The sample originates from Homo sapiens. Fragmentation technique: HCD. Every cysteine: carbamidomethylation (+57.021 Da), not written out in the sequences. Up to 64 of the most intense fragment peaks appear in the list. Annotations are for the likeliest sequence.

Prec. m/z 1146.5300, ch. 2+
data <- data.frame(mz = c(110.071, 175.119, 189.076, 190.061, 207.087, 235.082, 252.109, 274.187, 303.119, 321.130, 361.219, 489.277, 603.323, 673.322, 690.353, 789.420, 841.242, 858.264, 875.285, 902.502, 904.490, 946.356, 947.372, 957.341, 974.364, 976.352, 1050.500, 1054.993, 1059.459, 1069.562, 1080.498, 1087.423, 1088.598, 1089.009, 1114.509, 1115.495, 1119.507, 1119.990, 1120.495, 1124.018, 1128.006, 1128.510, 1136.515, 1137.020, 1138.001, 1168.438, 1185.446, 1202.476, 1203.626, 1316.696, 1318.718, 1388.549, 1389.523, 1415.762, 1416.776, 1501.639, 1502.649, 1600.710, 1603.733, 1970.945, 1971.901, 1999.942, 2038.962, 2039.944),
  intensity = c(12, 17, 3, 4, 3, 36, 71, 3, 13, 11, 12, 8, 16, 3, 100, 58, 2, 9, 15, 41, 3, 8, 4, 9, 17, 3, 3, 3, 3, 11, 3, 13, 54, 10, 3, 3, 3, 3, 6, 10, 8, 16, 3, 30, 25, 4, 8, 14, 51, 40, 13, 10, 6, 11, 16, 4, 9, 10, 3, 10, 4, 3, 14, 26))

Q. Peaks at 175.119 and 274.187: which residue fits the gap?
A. gap=99.068; residue=valine (V); residue mass=99.068

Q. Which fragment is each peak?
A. 175.119 -> y1 | 274.187 -> y2 | 361.219 -> y3 | 489.277 -> y4 | 603.323 -> y5 | 690.353 -> y6 | 789.420 -> y7 | 902.502 -> y8 | 1316.696 -> y11 | 1415.762 -> y12 | 673.322 -> y6-17 | 110.071 -> imm H | 1416.776 -> y12+i

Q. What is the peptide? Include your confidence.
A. HCFTGNCVIDWLVSNQSVR
Match probability: 90%

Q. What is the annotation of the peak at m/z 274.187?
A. m/z 274.187 corresponds to y2, i.e. the last 2 residues (VR), charge 1+.

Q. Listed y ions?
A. y1, y2, y3, y4, y5, y6, y7, y8, y11 and y12.

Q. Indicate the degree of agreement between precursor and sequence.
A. The computed m/z is 1146.5361; the error is therefore -5.3 ppm.

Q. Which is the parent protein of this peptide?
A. Pleckstrin (PLEK, P08567), residues 154 to 172.